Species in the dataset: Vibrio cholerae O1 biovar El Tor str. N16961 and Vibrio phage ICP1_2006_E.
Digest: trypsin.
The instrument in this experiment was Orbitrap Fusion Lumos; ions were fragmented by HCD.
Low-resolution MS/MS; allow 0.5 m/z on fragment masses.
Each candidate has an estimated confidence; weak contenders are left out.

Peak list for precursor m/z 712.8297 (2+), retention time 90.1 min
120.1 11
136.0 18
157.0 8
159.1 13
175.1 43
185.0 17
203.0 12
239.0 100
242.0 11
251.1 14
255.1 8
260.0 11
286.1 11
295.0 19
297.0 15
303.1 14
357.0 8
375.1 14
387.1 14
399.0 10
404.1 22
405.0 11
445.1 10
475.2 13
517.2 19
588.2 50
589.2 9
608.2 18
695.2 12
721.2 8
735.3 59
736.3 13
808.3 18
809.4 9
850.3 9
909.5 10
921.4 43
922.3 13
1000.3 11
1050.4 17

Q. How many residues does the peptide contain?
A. Its length is 12 residues.

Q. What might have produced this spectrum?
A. {"DSGDEWFALTQR": 0.99}

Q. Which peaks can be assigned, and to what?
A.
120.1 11 F immonium
136.0 18 unassigned
157.0 8 y1-H2O
159.1 13 W immonium
175.1 43 y1
185.0 17 b2-H2O
203.0 12 b2
239.0 100 unassigned
242.0 11 b3-H2O
251.1 14 unassigned
255.1 8 unassigned
260.0 11 b3
286.1 11 y2-NH3
295.0 19 unassigned
297.0 15 unassigned
303.1 14 y2
357.0 8 b4-H2O
375.1 14 b4
387.1 14 y3-NH3
399.0 10 unassigned
404.1 22 y3
405.0 11 unassigned
445.1 10 unassigned
475.2 13 unassigned
517.2 19 y4
588.2 50 y5
589.2 9 y5 13C
608.2 18 unassigned
695.2 12 unassigned
721.2 8 unassigned
735.3 59 y6
736.3 13 y6 13C
808.3 18 unassigned
809.4 9 unassigned
850.3 9 unassigned
909.5 10 unassigned
921.4 43 y7
922.3 13 y7 13C
1000.3 11 unassigned
1050.4 17 y8

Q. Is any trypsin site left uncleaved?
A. No, none.

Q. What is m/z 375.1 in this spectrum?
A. m/z 375.1: b4, the first 4 residues (DSGD), charge 1+.